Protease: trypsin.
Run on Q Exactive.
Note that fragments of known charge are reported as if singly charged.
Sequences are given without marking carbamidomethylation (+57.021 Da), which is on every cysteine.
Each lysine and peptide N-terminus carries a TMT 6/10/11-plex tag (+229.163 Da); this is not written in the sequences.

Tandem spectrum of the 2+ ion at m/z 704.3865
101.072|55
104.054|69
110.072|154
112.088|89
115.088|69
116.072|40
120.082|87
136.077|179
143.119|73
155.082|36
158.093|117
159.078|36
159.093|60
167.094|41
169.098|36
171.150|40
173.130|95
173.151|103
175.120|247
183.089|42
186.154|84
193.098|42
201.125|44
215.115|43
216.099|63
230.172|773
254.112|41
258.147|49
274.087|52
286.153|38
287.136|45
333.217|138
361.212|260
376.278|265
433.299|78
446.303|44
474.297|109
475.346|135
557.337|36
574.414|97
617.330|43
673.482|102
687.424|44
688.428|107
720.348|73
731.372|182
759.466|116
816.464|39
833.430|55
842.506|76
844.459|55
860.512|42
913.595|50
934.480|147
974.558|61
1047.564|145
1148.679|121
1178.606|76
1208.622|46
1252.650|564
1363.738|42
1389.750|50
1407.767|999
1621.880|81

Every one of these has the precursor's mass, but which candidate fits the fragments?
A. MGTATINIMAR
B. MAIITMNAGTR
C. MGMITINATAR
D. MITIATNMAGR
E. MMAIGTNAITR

The answer is D. Counting the matched b and y ions gives 3 for A, 4 for B, 3 for C, 11 for D and 3 for E.

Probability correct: 99%
Peak labels:
immonium M 104.05
immonium R-NH3 112.09
y(1)-NH3 158.09
y(1) 175.12
y(2)-NH3 215.12
whole tag 230.17
y(3)-NH3 286.15
ATN internal 287.14
a(1) 333.22
b(1) 361.21
a(2) 446.30
b(2) 474.30
b(3)-H2O 557.34
b(4) 688.43
y(7) 720.35
b(5) 759.47
y(8) 833.43
b(6)-H2O 842.51
b(6) 860.51
y(9) 934.48
b(7) 974.56
y(10) 1047.56
p 1407.77